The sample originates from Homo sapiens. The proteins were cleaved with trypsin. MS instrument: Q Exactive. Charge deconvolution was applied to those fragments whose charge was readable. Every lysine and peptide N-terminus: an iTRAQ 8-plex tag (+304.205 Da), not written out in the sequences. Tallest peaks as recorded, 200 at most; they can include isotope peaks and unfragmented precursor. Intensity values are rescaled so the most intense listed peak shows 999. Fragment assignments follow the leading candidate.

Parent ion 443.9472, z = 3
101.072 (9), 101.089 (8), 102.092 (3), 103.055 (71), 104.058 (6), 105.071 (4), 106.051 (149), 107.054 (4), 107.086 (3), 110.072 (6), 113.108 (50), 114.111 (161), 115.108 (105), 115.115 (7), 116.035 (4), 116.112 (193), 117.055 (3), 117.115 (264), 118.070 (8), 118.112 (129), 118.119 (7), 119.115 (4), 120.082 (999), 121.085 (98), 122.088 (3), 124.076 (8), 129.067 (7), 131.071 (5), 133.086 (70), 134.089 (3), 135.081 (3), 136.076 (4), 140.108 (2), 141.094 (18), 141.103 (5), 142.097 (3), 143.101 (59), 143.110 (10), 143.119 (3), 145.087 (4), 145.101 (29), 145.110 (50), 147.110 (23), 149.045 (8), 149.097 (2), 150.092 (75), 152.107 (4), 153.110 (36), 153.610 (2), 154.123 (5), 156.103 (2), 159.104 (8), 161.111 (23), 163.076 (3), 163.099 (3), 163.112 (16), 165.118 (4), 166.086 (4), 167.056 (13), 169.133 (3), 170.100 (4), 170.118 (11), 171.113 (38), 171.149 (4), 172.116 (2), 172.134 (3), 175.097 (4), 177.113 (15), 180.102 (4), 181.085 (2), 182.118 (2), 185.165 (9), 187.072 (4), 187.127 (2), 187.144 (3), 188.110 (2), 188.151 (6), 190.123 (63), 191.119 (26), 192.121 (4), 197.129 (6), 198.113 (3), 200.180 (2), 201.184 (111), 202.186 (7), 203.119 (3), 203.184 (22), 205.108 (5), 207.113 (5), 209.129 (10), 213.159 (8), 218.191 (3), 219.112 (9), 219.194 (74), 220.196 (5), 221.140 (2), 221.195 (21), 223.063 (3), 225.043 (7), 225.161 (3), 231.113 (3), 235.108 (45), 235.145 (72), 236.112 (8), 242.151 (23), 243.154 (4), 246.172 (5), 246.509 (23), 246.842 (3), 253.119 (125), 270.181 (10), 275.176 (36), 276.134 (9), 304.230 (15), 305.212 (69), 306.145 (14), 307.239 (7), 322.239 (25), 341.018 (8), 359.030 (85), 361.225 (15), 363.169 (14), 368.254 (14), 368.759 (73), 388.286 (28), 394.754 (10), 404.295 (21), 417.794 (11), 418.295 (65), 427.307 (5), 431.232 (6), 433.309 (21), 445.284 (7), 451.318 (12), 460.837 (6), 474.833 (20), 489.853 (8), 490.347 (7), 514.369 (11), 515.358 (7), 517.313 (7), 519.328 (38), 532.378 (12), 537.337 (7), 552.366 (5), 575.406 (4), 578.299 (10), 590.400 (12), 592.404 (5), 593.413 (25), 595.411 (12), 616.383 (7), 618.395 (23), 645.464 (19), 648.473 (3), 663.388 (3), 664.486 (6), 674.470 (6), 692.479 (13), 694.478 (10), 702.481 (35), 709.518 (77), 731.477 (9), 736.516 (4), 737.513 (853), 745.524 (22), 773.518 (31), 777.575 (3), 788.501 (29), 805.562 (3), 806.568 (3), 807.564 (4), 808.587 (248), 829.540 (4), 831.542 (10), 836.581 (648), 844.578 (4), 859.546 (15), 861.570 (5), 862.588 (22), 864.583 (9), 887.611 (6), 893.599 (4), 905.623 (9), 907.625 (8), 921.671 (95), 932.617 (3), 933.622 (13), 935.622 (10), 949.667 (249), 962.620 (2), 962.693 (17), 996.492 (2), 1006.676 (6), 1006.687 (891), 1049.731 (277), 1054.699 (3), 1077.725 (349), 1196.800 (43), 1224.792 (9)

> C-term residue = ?
Serine, symbol S.

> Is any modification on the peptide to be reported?
No, none.

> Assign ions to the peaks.
106.051 y1 +S | 253.119 y2 +F | 737.513 b1 +K | 836.581 b2 +V | 949.667 b3 +L | 1006.687 b4 +G | 1077.725 b5 +A | 1224.792 b6 +F | 235.108 y2-H2O | 306.145 y3-H2O | 363.169 y4-H2O | 709.518 a1 | 808.587 a2 | 921.671 a3 | 1049.731 a5 | 1196.800 a6 | 101.072 int GA-CO | 129.067 int GA | 143.119 int LG-CO | 171.113 int LG | 185.165 int VL-CO | 191.119 int AF-CO | 213.159 int VL | 219.112 int AF | 242.151 int LGA | 270.181 int VLG | 276.134 int GAF | 305.212 whole tag | 113.108 reporter | 114.111 reporter | 115.108 reporter | 115.115 reporter | 116.112 reporter | 117.115 reporter | 118.112 reporter | 118.119 reporter | 119.115 reporter | 107.054 y1 iso1 | 172.116 int LG iso1 | 192.121 int AF-CO iso1 | 236.112 y2-H2O iso1 | 243.154 int LGA iso1

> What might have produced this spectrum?
1. KVLGAFS, very high